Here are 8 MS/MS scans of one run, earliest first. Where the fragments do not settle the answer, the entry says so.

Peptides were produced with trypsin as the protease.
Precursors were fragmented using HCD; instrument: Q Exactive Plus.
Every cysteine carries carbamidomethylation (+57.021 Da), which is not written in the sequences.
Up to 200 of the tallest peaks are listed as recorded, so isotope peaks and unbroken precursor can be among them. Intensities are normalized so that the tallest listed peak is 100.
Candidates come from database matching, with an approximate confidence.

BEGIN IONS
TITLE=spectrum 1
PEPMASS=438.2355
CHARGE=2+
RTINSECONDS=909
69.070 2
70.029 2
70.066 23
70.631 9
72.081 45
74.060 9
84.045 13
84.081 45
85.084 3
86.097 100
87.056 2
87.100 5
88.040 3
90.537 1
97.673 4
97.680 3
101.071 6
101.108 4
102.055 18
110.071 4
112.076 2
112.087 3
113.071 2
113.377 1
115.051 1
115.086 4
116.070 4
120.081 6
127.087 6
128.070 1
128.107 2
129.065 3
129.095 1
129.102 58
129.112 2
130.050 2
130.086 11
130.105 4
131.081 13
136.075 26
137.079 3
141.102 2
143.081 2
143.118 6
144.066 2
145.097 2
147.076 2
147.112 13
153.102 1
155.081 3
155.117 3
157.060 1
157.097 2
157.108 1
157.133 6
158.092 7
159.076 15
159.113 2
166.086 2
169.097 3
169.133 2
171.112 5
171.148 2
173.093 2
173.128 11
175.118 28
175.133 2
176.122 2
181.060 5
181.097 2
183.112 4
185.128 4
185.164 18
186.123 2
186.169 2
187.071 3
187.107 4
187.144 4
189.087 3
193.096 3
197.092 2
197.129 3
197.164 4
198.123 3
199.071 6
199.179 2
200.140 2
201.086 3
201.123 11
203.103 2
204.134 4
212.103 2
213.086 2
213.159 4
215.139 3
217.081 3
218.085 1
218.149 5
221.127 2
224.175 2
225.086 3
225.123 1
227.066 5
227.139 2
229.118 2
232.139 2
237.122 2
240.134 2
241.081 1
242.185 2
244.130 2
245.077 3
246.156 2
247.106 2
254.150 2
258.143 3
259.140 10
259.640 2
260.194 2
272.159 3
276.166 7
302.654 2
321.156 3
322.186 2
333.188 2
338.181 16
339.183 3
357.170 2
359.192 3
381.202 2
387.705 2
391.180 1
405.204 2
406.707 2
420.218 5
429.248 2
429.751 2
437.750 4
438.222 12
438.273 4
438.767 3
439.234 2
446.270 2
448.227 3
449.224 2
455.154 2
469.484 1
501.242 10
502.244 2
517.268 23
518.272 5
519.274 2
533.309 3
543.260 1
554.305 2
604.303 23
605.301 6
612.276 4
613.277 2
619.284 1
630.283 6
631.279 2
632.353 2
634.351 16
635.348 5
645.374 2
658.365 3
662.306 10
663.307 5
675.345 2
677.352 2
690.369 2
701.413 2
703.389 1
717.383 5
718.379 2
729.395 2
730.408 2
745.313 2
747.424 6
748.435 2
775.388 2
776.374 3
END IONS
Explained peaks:
m/z 175.12: y1
m/z 232.14: y2
m/z 333.19: y3
m/z 420.22: y4
m/z 517.27: y5
m/z 259.14: y5++
m/z 604.30: y6
m/z 302.65: y6++
m/z 717.38: y7
m/z 159.08: b2
m/z 272.16: b3
m/z 359.19: b4
m/z 157.11: y1-H2O
m/z 158.09: y1-NH3
m/z 254.15: b3-H2O
m/z 131.08: a2
m/z 70.07: P immonium
m/z 74.06: T immonium
m/z 86.10: L/I immonium
m/z 112.09: R-NH3 immonium
m/z 129.11: R immonium
m/z 87.10: L/I immonium isotope
m/z 176.12: y1 isotope
m/z 259.64: y5++ isotope
m/z 518.27: y5 isotope
m/z 519.27: y5 2nd isotope
m/z 605.30: y6 isotope
Possible identities:
* SAISPSTGR (prob. 0.35)

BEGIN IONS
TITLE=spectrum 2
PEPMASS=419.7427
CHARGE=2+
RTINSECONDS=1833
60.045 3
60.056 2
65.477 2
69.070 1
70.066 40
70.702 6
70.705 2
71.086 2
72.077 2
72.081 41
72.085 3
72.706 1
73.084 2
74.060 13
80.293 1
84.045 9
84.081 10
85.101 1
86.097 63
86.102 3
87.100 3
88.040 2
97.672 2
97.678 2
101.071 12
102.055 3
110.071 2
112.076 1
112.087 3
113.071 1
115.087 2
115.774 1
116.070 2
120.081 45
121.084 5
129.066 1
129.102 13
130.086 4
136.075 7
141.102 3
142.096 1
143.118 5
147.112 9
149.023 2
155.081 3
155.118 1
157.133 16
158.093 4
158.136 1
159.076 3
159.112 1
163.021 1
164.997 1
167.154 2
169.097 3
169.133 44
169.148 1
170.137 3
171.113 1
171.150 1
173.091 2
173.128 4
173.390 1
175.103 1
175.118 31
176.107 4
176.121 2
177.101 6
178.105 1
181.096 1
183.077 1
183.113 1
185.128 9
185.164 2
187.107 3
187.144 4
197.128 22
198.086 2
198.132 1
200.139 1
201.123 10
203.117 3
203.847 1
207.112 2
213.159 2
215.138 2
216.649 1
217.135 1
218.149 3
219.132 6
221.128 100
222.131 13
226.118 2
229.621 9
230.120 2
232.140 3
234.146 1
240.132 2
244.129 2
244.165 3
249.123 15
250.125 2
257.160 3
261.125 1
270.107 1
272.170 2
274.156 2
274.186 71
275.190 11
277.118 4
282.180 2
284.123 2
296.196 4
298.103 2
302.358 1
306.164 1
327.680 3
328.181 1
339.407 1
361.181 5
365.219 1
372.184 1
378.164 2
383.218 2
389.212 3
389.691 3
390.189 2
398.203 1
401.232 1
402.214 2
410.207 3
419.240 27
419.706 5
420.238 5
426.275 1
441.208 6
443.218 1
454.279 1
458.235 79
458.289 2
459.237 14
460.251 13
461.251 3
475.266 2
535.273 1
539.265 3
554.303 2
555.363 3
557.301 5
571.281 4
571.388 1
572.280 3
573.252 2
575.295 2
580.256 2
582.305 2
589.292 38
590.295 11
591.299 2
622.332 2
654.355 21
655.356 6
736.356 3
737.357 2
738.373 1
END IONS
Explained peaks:
m/z 175.12: y1
m/z 361.18: y3
m/z 458.24: y4
m/z 229.62: y4++
m/z 557.30: y5
m/z 654.36: y6
m/z 327.68: y6++
m/z 185.13: b2
m/z 282.18: b3
m/z 158.09: y1-NH3
m/z 441.21: y4-NH3
m/z 157.13: a2
m/z 284.12: PGE internal
m/z 365.22: APVP internal
m/z 70.07: P immonium
m/z 72.08: V immonium
m/z 84.05: E-H2O immonium
m/z 86.10: L/I immonium
m/z 102.06: E immonium
m/z 112.09: R-NH3 immonium
m/z 73.08: V immonium isotope
m/z 87.10: L/I immonium isotope
m/z 158.14: a2 isotope
m/z 176.12: y1 isotope
m/z 230.12: y4++ isotope
m/z 328.18: y6++ isotope
m/z 459.24: y4 isotope
m/z 655.36: y6 isotope
Possible identities:
* LAPVPGER (prob. 0.45)

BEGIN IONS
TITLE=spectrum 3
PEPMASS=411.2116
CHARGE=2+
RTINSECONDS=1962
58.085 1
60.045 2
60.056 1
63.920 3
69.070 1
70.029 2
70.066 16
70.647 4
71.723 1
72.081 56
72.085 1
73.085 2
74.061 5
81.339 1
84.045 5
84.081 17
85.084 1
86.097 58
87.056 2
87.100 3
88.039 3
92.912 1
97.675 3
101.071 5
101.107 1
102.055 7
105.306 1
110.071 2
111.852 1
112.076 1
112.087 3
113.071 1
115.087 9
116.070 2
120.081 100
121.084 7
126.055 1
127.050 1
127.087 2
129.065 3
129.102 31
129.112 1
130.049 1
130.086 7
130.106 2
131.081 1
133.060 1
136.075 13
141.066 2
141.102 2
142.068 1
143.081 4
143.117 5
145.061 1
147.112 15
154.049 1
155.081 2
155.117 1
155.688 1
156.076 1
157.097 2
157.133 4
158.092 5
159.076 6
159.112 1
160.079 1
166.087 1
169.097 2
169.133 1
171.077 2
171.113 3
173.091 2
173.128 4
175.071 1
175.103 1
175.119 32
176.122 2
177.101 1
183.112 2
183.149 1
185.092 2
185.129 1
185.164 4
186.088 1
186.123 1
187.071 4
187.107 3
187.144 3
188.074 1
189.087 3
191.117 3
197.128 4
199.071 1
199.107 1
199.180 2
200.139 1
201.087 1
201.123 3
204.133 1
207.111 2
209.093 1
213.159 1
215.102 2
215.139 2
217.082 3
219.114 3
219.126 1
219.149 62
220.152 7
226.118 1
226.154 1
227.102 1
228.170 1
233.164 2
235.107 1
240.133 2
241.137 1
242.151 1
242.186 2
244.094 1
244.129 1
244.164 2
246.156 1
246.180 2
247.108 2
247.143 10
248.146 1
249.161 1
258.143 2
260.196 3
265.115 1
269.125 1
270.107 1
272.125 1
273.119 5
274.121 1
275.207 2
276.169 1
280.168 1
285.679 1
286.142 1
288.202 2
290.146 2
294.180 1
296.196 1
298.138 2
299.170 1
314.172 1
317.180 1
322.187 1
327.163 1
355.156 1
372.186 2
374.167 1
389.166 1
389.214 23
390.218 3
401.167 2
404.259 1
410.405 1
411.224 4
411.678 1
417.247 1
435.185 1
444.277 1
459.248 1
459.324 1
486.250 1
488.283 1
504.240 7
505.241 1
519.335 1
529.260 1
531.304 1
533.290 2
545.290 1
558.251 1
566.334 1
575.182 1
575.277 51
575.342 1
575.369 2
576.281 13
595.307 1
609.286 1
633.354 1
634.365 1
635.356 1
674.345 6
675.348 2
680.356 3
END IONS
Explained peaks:
m/z 175.12: y1
m/z 290.15: y2
m/z 389.21: y3
m/z 504.24: y4
m/z 575.28: y5
m/z 674.35: y6
m/z 247.14: b2
m/z 158.09: y1-NH3
m/z 273.12: y2-NH3
m/z 372.19: y3-NH3
m/z 558.25: y5-NH3
m/z 219.15: a2
m/z 143.12: VA-CO internal
m/z 159.08: AD-CO internal
m/z 171.11: VA internal
m/z 187.07: AD internal
m/z 187.11: DV-CO internal
m/z 215.10: DV internal
m/z 286.14: VAD internal
m/z 401.17: ADVD internal
m/z 72.08: V immonium
m/z 88.04: D immonium
m/z 112.09: R-NH3 immonium
m/z 120.08: F immonium
m/z 129.11: R immonium
m/z 73.09: V immonium isotope
m/z 121.08: F immonium isotope
m/z 160.08: AD-CO internal isotope
m/z 176.12: y1 isotope
m/z 188.07: AD internal isotope
m/z 220.15: a2 isotope
m/z 248.15: b2 isotope
m/z 274.12: y2-NH3 isotope
m/z 390.22: y3 isotope
m/z 505.24: y4 isotope
m/z 576.28: y5 isotope
m/z 675.35: y6 isotope
Possible identities:
* FVADVDR (prob. 0.95)
Precursor mass error: +0.9 ppm
Intensity explained: 52%

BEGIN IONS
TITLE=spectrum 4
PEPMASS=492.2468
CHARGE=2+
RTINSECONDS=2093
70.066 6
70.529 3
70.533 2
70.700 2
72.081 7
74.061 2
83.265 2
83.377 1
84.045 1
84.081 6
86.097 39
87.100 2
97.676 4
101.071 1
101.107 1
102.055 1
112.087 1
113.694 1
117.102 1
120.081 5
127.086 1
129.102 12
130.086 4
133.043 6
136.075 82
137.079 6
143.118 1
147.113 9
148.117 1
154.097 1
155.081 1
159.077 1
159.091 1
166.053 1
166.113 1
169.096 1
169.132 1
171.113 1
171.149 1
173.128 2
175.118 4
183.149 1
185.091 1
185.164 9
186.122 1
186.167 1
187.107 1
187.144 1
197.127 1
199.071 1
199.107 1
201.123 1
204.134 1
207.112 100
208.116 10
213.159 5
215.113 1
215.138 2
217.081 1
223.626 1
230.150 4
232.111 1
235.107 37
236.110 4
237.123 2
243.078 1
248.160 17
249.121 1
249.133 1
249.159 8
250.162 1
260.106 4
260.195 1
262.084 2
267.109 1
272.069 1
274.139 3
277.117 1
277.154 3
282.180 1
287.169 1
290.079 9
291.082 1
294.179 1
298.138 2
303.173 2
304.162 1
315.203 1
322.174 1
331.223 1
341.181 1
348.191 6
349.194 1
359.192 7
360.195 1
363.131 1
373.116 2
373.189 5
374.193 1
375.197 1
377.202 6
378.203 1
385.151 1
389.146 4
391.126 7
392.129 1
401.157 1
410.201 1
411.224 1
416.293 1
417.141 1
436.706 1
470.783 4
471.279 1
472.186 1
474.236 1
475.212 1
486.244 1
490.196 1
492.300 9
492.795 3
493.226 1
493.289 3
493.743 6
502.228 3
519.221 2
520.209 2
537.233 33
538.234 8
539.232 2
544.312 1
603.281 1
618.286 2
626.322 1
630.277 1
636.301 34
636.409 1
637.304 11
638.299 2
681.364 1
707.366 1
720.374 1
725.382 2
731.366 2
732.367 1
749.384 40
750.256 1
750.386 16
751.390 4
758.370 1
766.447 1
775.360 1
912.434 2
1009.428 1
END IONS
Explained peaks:
m/z 147.11: y1
m/z 248.16: y2
m/z 377.20: y3
m/z 537.23: y4
m/z 636.30: y5
m/z 749.38: y6
m/z 235.11: b2
m/z 348.19: b3
m/z 129.10: y1-H2O
m/z 130.09: y1-NH3
m/z 230.15: y2-H2O
m/z 359.19: y3-H2O
m/z 519.22: y4-H2O
m/z 520.21: y4-NH3
m/z 618.29: y5-H2O
m/z 207.11: a2
m/z 185.16: LV-CO internal
m/z 213.16: LV internal
m/z 232.11: VC-CO internal
m/z 249.16: YL-CO internal
m/z 260.11: VC internal
m/z 262.08: CE-CO internal
m/z 272.07: CE-H2O internal
m/z 277.15: YL internal
m/z 290.08: CE internal
m/z 373.12: CET-H2O internal
m/z 373.19: LVC internal
m/z 389.15: VCE internal
m/z 391.13: CET internal
m/z 490.20: VCET internal
m/z 502.23: LVCE internal
m/z 72.08: V immonium
m/z 74.06: T immonium
m/z 84.05: E-H2O immonium
m/z 84.08: K-NH3 immonium
m/z 86.10: L/I immonium
m/z 101.11: K immonium
m/z 102.06: E immonium
m/z 133.04: C(cam) immonium
m/z 136.08: Y immonium
m/z 87.10: L/I immonium isotope
m/z 137.08: Y immonium isotope
m/z 148.12: y1 isotope
m/z 186.17: LV-CO internal isotope
m/z 208.12: a2 isotope
m/z 236.11: b2 isotope
m/z 250.16: YL-CO internal isotope
m/z 291.08: CE internal isotope
m/z 349.19: b3 isotope
m/z 360.20: y3-H2O isotope
m/z 374.19: LVC internal isotope
m/z 378.20: y3 isotope
m/z 392.13: CET internal isotope
m/z 538.23: y4 isotope
m/z 637.30: y5 isotope
m/z 750.39: y6 isotope
m/z 751.39: y6 2nd isotope
Possible identities:
* AYLVCETK (prob. 0.98)
Precursor mass error: -0.3 ppm
Intensity explained: 81%

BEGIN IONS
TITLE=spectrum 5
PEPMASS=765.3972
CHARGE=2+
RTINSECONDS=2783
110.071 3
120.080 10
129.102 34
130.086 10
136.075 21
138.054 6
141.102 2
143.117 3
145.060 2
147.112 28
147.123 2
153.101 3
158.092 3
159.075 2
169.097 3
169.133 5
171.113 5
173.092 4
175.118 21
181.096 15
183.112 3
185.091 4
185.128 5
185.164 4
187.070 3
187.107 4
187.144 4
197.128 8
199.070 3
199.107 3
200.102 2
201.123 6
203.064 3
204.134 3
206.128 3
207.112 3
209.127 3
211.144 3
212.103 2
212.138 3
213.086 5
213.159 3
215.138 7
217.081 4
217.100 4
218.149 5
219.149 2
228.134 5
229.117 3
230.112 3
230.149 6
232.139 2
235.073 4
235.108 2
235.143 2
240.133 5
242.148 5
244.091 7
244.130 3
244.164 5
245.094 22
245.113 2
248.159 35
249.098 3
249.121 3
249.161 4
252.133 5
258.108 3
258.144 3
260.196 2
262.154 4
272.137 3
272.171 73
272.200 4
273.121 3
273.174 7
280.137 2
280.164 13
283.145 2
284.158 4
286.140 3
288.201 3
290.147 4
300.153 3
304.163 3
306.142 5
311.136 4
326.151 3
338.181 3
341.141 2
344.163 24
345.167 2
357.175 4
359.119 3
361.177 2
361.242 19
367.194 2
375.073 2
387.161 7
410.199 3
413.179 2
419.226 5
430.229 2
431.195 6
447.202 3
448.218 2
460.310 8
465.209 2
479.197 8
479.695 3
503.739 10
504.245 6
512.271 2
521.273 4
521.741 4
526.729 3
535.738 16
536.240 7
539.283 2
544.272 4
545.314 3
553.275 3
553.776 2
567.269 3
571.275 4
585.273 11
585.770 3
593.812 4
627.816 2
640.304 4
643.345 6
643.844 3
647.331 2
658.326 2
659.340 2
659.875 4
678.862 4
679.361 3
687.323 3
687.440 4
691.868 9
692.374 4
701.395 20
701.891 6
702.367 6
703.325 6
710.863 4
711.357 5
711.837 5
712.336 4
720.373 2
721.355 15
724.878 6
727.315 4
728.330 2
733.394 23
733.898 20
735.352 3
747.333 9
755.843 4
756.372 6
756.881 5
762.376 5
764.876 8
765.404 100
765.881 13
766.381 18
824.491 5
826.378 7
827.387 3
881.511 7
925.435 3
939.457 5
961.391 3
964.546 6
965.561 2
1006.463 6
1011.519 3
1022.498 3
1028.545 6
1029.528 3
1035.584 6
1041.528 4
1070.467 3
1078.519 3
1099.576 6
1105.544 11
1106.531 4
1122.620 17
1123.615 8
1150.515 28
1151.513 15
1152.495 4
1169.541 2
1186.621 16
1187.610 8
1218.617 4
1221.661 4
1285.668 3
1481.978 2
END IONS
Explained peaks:
m/z 147.11: y1
m/z 248.16: y2
m/z 361.24: y3
m/z 460.31: y4
m/z 687.44: y6
m/z 824.49: y7
m/z 881.51: y8
m/z 1028.55: y9
m/z 1099.58: y10
m/z 1186.62: y11
m/z 593.81: y11++
m/z 643.35: y12++
m/z 691.87: y13++
m/z 245.09: b2
m/z 344.16: b3
m/z 431.20: b4
m/z 479.20: b9++
m/z 1070.47: b10
m/z 535.74: b10++
m/z 1169.54: b11
m/z 585.27: b11++
m/z 129.10: y1-H2O
m/z 130.09: y1-NH3
m/z 230.15: y2-H2O
m/z 964.55: y9-CH4SO
m/z 1011.52: y9-NH3
m/z 1035.58: y10-CH4SO
m/z 1122.62: y11-CH4SO
m/z 659.88: y13-CH4SO++
m/z 181.10: b2-CH4SO
m/z 280.16: b3-CH4SO
m/z 326.15: b3-H2O
m/z 367.19: b4-CH4SO
m/z 413.18: b4-H2O
m/z 526.73: b10-H2O++
m/z 1105.54: b11-CH4SO
m/z 1218.62: b12-CH4SO
m/z 217.10: a2
m/z 733.39: prec-CH4SO++
m/z 240.13: VSA-H2O internal
m/z 258.14: VSA internal
m/z 284.16: PVS internal
m/z 110.07: H immonium
m/z 249.16: y2 isotope
m/z 345.17: b3 isotope
m/z 479.70: b9++ isotope
m/z 536.24: b10++ isotope
m/z 585.77: b11++ isotope
m/z 643.84: y12++ isotope
m/z 692.37: y13++ isotope
m/z 733.90: prec-CH4SO++ isotope
m/z 1123.62: y11-CH4SO isotope
Possible identities:
* M[+15.9949]PVSAM[+15.9949]GHNLVLTK (prob. 0.99)
Precursor mass error: +3.7 ppm
Intensity explained: 36%

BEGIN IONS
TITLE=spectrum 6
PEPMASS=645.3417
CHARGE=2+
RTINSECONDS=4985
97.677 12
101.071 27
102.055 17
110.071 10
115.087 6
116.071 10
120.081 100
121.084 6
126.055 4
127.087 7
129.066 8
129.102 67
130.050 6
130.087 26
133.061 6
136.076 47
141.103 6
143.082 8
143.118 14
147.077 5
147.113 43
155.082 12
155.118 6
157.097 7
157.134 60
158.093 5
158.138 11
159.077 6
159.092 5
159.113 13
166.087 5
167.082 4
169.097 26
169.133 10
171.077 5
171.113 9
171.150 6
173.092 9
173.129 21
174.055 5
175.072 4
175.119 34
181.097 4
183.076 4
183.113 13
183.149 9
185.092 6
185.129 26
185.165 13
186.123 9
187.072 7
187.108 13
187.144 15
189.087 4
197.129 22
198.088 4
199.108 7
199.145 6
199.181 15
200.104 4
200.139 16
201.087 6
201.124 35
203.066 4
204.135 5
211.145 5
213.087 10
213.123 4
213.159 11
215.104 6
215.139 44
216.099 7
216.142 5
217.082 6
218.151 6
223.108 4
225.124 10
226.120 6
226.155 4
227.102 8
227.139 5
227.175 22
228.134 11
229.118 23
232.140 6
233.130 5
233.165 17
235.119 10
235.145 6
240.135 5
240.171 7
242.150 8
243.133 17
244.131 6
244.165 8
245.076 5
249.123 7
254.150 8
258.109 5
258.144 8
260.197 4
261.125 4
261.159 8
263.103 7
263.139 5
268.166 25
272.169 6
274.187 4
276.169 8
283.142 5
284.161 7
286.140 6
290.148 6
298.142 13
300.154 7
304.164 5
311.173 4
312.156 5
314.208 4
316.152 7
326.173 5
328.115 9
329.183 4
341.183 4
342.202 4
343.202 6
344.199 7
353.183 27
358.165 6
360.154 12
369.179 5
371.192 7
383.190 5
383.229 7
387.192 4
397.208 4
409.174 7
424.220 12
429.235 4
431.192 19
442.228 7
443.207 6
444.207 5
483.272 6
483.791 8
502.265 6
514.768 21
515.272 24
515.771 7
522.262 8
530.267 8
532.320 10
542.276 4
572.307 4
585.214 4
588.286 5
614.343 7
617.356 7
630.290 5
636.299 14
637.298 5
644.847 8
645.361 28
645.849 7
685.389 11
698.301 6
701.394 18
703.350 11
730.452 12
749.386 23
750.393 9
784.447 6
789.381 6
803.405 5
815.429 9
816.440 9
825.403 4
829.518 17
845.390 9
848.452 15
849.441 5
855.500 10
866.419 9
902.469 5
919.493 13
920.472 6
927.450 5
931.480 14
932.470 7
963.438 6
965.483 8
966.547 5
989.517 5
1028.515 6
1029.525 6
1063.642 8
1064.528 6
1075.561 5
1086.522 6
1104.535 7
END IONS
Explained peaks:
m/z 147.11: y1
m/z 409.17: y3
m/z 522.26: y4
m/z 636.30: y5
m/z 749.39: y6
m/z 848.45: y7
m/z 919.49: y8
m/z 243.13: b2
m/z 371.19: b3
m/z 442.23: b4
m/z 129.10: y1-H2O
m/z 130.09: y1-NH3
m/z 244.13: y2-H2O
m/z 685.39: y6-CH4SO
m/z 902.47: y8-NH3
m/z 515.27: y9-H2O++
m/z 572.31: y10-NH3++
m/z 225.12: b2-H2O
m/z 353.18: b3-H2O
m/z 424.22: b4-H2O
m/z 102.06: a1
m/z 215.14: a2
m/z 343.20: a3
m/z 101.07: Q immonium
m/z 216.14: a2 isotope
m/z 515.77: y9-H2O++ isotope
m/z 637.30: y5 isotope
m/z 750.39: y6 isotope
Possible identities:
* ELQAVLNLM[+15.9949]DK (prob. 0.98)
Precursor mass error: -0.7 ppm
Intensity explained: 22%

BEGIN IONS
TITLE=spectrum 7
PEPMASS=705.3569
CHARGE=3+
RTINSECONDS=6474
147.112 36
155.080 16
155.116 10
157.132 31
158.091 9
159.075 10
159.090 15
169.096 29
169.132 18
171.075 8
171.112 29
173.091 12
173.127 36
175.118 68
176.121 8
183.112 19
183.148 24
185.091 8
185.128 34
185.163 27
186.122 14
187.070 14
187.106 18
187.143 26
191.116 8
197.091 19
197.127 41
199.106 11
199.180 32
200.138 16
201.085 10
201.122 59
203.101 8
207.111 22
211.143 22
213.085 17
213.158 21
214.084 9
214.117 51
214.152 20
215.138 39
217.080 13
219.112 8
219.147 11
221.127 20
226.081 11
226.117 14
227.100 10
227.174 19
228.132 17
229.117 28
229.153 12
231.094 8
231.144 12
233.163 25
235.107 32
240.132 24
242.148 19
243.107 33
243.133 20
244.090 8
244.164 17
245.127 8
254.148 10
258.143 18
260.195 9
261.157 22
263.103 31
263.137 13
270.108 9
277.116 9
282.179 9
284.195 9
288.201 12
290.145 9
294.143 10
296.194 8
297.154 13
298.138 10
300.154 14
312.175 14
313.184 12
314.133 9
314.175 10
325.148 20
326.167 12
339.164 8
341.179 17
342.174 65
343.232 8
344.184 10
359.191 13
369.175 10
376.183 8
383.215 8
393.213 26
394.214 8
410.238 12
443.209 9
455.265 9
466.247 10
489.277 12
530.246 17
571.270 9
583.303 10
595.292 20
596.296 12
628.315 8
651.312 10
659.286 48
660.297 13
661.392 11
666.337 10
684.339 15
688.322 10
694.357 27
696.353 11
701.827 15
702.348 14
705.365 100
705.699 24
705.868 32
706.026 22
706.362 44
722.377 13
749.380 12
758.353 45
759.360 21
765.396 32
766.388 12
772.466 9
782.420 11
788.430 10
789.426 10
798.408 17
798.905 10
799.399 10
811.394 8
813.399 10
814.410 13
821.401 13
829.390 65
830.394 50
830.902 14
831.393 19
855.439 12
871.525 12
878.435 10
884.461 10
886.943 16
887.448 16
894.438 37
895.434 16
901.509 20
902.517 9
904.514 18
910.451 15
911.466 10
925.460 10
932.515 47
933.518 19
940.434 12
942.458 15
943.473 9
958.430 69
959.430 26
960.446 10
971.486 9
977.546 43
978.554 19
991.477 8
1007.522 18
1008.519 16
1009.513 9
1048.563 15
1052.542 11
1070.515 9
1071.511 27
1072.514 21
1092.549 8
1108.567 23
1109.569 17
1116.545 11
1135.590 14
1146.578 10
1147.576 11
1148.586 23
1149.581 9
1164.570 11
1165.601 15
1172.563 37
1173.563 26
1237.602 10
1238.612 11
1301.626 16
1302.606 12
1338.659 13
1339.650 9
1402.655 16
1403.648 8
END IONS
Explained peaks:
m/z 175.12: y1
m/z 312.18: y2
m/z 383.22: y3
m/z 530.25: y4
m/z 659.29: y5
m/z 758.35: y6
m/z 829.39: y7
m/z 958.43: y8
m/z 1071.51: y9
m/z 1172.56: y10
m/z 651.31: y11++
m/z 1402.66: y12
m/z 701.83: y12++
m/z 886.94: y16++
m/z 214.12: b2
m/z 342.17: b3
m/z 455.27: b4
m/z 158.09: y1-NH3
m/z 466.25: y4-CH4SO
m/z 595.29: y5-CH4SO
m/z 694.36: y6-CH4SO
m/z 765.40: y7-CH4SO
m/z 894.44: y8-CH4SO
m/z 940.43: y8-H2O
m/z 1007.52: y9-CH4SO
m/z 1108.57: y10-CH4SO
m/z 1237.60: y11-CH4SO
m/z 821.40: y15-H2O++
m/z 878.44: y16-NH3++
m/z 942.46: y17-NH3++
m/z 197.09: b2-NH3
m/z 325.15: b3-NH3
m/z 925.46: b9-NH3
m/z 1338.66: b13-H2O
m/z 186.12: a2
m/z 314.18: a3
m/z 240.13: IGS-H2O internal
m/z 258.14: IGS internal
m/z 300.15: EAV internal
m/z 359.19: GSLT internal
m/z 176.12: y1 isotope
m/z 596.30: y5-CH4SO isotope
m/z 759.36: y6 isotope
m/z 830.39: y7 isotope
m/z 831.39: y7 2nd isotope
m/z 887.45: y16++ isotope
m/z 895.43: y8-CH4SO isotope
m/z 959.43: y8 isotope
m/z 1008.52: y9-CH4SO isotope
m/z 1009.51: y9-CH4SO 2nd isotope
m/z 1072.51: y9 isotope
m/z 1109.57: y10-CH4SO isotope
m/z 1173.56: y10 isotope
m/z 1238.61: y11-CH4SO isotope
m/z 1403.65: y12 isotope
Possible identities:
* VNQIGSLTETLEAVEM[+15.9949]AHR (prob. 0.99)
Precursor mass error: +0.7 ppm
Intensity explained: 34%

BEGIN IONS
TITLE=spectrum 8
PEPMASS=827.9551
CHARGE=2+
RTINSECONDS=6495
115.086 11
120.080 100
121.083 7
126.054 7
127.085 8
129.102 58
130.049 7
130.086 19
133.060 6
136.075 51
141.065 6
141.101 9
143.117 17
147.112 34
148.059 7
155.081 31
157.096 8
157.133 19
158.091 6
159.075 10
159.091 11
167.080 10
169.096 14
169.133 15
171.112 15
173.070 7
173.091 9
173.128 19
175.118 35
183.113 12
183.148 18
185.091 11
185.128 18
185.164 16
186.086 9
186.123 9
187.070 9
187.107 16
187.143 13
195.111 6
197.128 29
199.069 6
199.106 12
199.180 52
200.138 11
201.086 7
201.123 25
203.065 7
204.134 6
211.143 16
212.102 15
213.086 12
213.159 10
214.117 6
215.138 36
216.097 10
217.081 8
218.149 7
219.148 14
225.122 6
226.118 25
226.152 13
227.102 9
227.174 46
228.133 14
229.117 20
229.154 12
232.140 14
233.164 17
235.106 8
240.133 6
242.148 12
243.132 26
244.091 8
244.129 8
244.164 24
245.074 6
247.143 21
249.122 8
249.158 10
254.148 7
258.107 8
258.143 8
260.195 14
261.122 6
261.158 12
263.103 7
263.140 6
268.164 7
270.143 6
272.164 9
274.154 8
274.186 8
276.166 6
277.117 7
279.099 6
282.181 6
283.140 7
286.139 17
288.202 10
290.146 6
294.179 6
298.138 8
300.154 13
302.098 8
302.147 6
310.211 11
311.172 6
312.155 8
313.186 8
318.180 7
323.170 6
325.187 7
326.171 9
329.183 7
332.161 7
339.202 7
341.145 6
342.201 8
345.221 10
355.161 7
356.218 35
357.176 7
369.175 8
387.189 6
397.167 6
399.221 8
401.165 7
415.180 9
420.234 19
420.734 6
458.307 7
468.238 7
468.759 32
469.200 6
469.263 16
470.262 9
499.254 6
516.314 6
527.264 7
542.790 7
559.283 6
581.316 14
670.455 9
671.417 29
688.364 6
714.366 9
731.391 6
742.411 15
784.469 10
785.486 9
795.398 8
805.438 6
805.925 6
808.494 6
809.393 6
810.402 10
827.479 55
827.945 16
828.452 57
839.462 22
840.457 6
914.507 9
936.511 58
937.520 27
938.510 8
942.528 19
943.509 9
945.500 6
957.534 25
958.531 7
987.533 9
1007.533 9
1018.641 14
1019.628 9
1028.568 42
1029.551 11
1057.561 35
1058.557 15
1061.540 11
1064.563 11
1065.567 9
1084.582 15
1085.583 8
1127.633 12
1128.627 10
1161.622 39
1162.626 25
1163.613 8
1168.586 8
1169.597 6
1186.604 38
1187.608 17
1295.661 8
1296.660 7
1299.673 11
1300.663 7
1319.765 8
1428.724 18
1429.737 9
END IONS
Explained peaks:
m/z 175.12: y1
m/z 232.14: y2
m/z 345.22: y3
m/z 458.31: y4
m/z 671.42: y7
m/z 942.53: y10
m/z 1057.56: y11
m/z 1186.60: y12
m/z 1299.67: y13
m/z 1428.72: y14
m/z 227.17: b2
m/z 356.22: b3
m/z 158.09: y1-NH3
m/z 1168.59: y12-H2O
m/z 199.18: a2
m/z 827.95: prec++
m/z 1058.56: y11 isotope
m/z 1169.60: y12-H2O isotope
m/z 1187.61: y12 isotope
m/z 1429.74: y14 isotope
Possible identities:
* LLEIEDDGVGGVILGR (prob. 0.98)
Precursor mass error: +1.1 ppm
Intensity explained: 16%